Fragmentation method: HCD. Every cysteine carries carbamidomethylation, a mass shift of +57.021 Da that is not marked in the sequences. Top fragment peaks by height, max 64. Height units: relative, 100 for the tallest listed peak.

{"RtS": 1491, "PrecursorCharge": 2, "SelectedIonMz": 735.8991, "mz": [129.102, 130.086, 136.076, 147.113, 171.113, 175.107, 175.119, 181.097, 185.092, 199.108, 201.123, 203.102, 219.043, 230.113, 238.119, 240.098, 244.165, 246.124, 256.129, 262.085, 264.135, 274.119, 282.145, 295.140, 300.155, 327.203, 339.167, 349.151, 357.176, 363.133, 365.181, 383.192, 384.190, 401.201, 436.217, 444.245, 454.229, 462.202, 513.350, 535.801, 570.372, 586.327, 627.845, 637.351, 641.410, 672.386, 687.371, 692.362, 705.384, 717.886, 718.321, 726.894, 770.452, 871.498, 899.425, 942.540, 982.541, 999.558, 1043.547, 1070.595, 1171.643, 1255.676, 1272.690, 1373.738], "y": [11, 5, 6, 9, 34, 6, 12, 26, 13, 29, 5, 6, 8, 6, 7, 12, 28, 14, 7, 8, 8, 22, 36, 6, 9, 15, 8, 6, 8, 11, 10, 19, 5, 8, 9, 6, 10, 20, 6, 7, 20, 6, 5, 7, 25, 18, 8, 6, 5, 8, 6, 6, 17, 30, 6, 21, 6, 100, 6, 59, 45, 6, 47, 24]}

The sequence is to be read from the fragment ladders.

The precursor's neutral mass is 1469.784 Da, given m/z 735.8991 and charge 2+.

y ions: C-terminus first, starting mass water plus a proton (19.018):
y1 147.113: +128.095 = K
y? 513.350: +366.237 = unidentified residues
y? 570.372: +57.022 = G
y? 641.410: +71.038 = A
y? 770.452: +129.042 = E
y? 871.498: +101.046 = T
y? 942.540: +71.042 = A
y? 999.558: +57.018 = G
y? 1070.595: +71.037 = A
y? 1171.643: +101.048 = T
y? 1272.690: +101.047 = T
y? 1373.738: +101.048 = T
Subtract the last y ion from the whole peptide (MH+): 97.05 = P

b-ion series, N-terminus onward, starting at 1.007 (a proton):
b2 199.108: +198.101 = a gap that may be P + T (this step gives no order)
b3 300.155: +101.047 = T
b4 401.201: +101.046 = T

Putting the steps together: PTTTAGATEAG{366.237}K. This is not a full sequence.

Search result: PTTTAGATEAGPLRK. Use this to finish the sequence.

366.237 Da is PLR, whose residues add up to 366.238.
The peptide's calculated mass is 1469.784 Da.

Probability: 0.99
Identified fragments: 147.113 y1+; 513.350 y4+; 570.372 y5+; 641.410 y6+; 770.452 y7+; 871.498 y8+; 942.540 y9+; 999.558 y10+; 1070.595 y11+; 535.801 y11++; 1171.643 y12+; 586.327 y12++; 1272.690 y13+; 1373.738 y14+; 687.371 y14++; 199.108 b2+; 300.155 b3+; 401.201 b4+; 129.102 y1-H2O+; 130.086 y1-NH3+; 627.845 y13-H2O++; 181.097 b2-H2O+; 282.145 b3-H2O+; 383.192 b4-H2O+; 454.229 b5-H2O+; 171.113 a2+; 726.894 precursor-H2O++; 175.107 internal-TT-CO; 185.092 internal-TT-H2O; 203.102 internal-TT; 230.113 internal-TAG